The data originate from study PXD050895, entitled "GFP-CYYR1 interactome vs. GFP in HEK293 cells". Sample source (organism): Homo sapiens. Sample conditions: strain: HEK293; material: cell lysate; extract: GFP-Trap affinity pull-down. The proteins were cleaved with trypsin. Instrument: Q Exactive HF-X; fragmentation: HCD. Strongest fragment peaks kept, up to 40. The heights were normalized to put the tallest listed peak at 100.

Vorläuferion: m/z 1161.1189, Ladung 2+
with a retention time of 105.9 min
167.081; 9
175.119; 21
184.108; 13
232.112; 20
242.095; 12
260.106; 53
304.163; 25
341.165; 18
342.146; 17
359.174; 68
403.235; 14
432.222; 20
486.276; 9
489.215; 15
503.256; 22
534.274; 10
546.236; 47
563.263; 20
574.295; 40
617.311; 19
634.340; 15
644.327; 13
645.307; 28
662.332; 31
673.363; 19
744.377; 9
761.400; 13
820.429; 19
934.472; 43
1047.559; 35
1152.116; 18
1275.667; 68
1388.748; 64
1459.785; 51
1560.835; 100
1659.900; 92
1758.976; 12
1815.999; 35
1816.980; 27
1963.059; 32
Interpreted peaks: 175.119 = y1 | 304.163 = y2 | 432.222 = y3 | 503.256 = y4 | 574.295 = y5 | 673.363 = y6 | 820.429 = y7 | 934.472 = y8 | 1047.559 = y9 | 1275.667 = y11 | 1388.748 = y12 | 1459.785 = y13 | 1560.835 = y14 | 1659.900 = y15 | 1758.976 = y16 | 1815.999 = y17 | 1963.059 = y18 | 260.106 = b2 | 359.174 = b3 | 563.263 = b5 | 662.332 = b6 | 761.400 = b7 | 242.095 = b2-H2O | 341.165 = b3-H2O | 342.146 = b3-NH3 | 489.215 = b4-NH3 | 546.236 = b5-NH3 | 644.327 = b6-H2O | 645.307 = b6-NH3 | 744.377 = b7-NH3 | 232.112 = a2 | 634.340 = a6 | 1152.116 = precursor-H2O(2+) | 403.235 = internal-VFGV
Shortlist:
* QMVFGVVTAIDLLNFVAAQER, 99%
Elemental formula: C105H169N27O30S
Precursor error: -0.7 ppm
Matched intensity: 93%
Bonds covered: 18 of 20
Organism: Homo sapiens
Precursor neutral mass: 2320.223 Da
Order not fixed by the main ion series: Q1-M2, D11-L12